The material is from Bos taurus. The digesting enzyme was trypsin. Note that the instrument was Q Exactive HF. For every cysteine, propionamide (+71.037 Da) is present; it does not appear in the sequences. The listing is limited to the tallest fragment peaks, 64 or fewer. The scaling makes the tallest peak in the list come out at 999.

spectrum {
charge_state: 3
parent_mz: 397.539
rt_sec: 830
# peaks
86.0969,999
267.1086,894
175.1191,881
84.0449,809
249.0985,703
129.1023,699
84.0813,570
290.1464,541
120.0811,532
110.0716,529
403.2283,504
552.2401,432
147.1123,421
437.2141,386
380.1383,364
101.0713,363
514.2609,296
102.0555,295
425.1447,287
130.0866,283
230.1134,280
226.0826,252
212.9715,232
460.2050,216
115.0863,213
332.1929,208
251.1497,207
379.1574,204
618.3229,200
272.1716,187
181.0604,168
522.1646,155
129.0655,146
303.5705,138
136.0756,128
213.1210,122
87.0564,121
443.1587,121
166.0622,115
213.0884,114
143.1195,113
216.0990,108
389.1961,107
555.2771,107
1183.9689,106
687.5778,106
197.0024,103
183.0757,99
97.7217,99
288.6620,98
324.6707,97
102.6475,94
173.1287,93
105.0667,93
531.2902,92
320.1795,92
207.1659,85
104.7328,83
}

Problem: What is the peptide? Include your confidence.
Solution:
1) TQETLSQAGQK (high)

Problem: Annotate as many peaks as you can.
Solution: 86.10 (immonium L/I), 84.04 (immonium E-H2O), 129.10 (y(1)-H2O), 84.08 (immonium K-NH3), 403.23 (y(4)), 147.11 (y(1)), 101.07 (immonium Q), 514.26 (y(5)-NH3), 102.06 (immonium E), 130.09 (y(1)-NH3), 230.11 (b(2)), 460.21 (b(4)), 332.19 (y(3)), 618.32 (y(6)), 213.09 (b(2)-NH3), 555.28 (b(5)-H2O), 531.29 (y(5))

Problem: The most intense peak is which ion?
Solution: Assignment for m/z 86.0969: immonium L/I, i.e. the immonium ion of leucine or isoleucine.